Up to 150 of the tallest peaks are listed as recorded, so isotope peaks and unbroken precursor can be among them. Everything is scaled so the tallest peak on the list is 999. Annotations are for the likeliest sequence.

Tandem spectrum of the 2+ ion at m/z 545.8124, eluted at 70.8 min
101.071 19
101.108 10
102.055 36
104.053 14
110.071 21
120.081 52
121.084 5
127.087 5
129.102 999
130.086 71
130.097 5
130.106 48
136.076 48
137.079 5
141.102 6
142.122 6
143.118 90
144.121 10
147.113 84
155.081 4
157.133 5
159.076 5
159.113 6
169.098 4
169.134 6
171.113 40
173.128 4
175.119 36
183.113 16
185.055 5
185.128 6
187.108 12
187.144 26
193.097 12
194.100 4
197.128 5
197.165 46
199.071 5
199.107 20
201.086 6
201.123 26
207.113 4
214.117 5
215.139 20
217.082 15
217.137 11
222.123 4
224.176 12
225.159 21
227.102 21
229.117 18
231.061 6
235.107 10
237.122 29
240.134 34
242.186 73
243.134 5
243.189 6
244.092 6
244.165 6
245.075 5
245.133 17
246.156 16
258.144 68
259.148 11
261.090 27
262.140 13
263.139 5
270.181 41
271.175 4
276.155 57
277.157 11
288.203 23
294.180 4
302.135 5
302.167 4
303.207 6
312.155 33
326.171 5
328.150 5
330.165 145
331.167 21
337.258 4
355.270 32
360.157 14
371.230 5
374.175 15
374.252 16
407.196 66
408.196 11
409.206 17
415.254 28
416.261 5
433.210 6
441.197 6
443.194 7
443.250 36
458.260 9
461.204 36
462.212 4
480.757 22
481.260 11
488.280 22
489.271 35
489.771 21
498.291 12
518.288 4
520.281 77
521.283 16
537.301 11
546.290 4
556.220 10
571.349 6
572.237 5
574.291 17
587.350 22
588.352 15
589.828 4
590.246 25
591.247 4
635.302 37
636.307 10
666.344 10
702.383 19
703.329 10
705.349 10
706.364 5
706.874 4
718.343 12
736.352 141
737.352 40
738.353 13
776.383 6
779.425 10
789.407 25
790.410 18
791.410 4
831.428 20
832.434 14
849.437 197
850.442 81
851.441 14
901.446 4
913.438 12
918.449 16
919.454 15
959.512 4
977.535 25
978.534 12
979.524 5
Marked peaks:
| m/z | ion |
|---|---|
| 147.113 | y(1) |
| 276.155 | y(2) |
| 407.196 | y(3) |
| 520.281 | y(4) |
| 635.302 | y(5) |
| 736.352 | y(6) |
| 849.437 | y(7) |
| 977.535 | y(8) |
| 489.271 | y(8)(2+) |
| 242.186 | b(2) |
| 355.270 | b(3) |
| 571.349 | b(5) |
| 129.102 | y(1)-18 |
| 130.086 | y(1)-17 |
| 258.144 | y(2)-18 |
| 718.343 | y(6)-18 |
| 831.428 | y(7)-18 |
| 480.757 | y(8)-17(2+) |
| 224.176 | b(2)-18 |
| 225.159 | b(2)-17 |
| 337.258 | b(3)-18 |
| 537.301 | p-17(2+) |
| 312.155 | ITD-18 internal |
| 330.165 | ITD internal |
| 360.157 | DLM internal |
| 374.175 | LME internal |
| 443.250 | ITDL internal |
| 458.260 | KITD internal |
| 461.204 | TDLM internal |
| 101.108 | K immonium |
| 102.055 | E immonium |
| 104.053 | M immonium |
| 130.106 | y(1)-18 iso1 |
| 243.189 | b(2) iso1 |
| 259.148 | y(2)-18 iso1 |
| 277.157 | y(2) iso1 |
| 331.167 | ITD internal iso1 |
| 408.196 | y(3) iso1 |
| 462.212 | TDLM internal iso1 |
| 481.260 | y(8)-17(2+) iso1 |
| 489.771 | y(8)(2+) iso1 |
| 521.283 | y(4) iso1 |
| 636.307 | y(5) iso1 |
| 737.352 | y(6) iso1 |
| 738.353 | y(6) iso2 |
| 832.434 | y(7)-18 iso1 |
| 850.442 | y(7) iso1 |
| 851.441 | y(7) iso2 |
| 978.534 | y(8) iso1 |
Candidates:
1. IKITDLMEK (99%)
Modified residues: none | Molecular formula: C48H87N11O15S | Monoisotopic mass: 1089.6104 Da | Error: -0.1 ppm | Intensity explained: 67% | Source protein: Myeloid cell nuclear differentiation antigen (MNDA, P41218) | Residues the ladder does not order: none

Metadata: Species sampled: Homo sapiens. Conditions of this sample: material: peripheral blood mononuclear cells; treatment: untreated control; extract: nuclear proteins; method: Q Exactive LC-MS/MS. Proteolytic enzyme: trypsin. Fragment ions were generated by HCD.